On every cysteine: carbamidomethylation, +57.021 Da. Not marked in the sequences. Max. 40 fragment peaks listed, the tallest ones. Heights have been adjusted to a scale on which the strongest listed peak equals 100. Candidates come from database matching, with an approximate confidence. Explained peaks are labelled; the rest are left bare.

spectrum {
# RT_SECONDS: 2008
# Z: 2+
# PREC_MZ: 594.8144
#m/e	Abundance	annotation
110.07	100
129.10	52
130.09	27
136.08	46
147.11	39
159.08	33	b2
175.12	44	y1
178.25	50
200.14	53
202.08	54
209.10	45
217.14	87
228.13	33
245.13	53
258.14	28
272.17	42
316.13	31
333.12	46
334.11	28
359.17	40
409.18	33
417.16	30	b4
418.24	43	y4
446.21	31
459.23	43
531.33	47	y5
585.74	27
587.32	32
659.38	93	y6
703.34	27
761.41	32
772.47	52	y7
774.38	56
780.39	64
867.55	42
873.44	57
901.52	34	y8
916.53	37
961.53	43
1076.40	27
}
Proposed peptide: TGEEIQIAATR [99%]
Molecular formula: C49H85N15O19; Precursor error: -0.3 ppm; Matched intensity: 21%; Cleavages seen: 7 of 10; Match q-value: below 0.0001; Order taken from the database: T1-G2, A8-T10

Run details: The origin of the sample is Moorella thermoacetica ATCC 39073. Experimental condition: strain: ATCC 39073. The sample was digested using trypsin. Instrument: Orbitrap Fusion Lumos, HCD.